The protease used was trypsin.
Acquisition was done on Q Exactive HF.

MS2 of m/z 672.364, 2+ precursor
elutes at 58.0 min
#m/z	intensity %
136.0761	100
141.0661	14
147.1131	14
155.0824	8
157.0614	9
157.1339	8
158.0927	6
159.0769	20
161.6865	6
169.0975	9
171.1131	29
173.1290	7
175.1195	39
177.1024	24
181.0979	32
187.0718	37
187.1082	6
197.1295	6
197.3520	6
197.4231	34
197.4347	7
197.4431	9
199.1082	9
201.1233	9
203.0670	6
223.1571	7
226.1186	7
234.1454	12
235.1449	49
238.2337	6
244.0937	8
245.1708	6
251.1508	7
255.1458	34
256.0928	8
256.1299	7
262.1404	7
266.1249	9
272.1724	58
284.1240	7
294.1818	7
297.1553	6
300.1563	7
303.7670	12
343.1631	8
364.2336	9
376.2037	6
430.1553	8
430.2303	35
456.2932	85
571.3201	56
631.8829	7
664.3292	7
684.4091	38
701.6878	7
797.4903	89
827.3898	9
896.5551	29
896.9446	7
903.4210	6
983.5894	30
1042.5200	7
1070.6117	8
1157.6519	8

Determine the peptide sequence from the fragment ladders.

The neutral mass of the precursor (m/z 672.364, 2+) is 1342.713 Da.

y series (read from the C-terminus; start 19.018, water plus a proton):
y1 175.1195: +156.1017 = R
y2 272.1724: +97.0529 = P
y4 456.2932: +184.1208 = tentatively A + L/I, order unknown
y5 571.3201: +115.0269 = D
y6 684.4091: +113.0890 = L/I
y7 797.4903: +113.0812 = L/I
y8 896.5551: +99.0648 = V
y9 983.5894: +87.0343 = S
y10 1070.6117: +87.0223 = S
y11 1157.6519: +87.0402 = S
MH+ minus the last y ion: 186.07 = tentatively W, or A + D, or E + G, order unknown

From these steps alone: [186.07]SSSVLLD[184.1208]PR. L is written for L/I.

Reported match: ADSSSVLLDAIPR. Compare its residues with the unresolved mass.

186.07: AD, 186.064 by calculation
184.1208: AI, 184.121 by calculation
Peptide mass: 1342.709 Da (calculated).

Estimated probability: 0.99
Fragment matches: y1 (175.1195), y2 (272.1724), y4 (456.2932), y5 (571.3201), y6 (684.4091), y7 (797.4903), y8 (896.5551), y9 (983.5894), y10 (1070.6117), y11 (1157.6519), b2 (187.0718), y1-NH3 (158.0927), y2-NH3 (255.1458), b3-H2O (256.0928), b5-H2O (430.1553), a2 (159.0769), SV-H2O internal (169.0975), SV internal (187.1082), DS internal (203.0670), LDA internal (300.1563)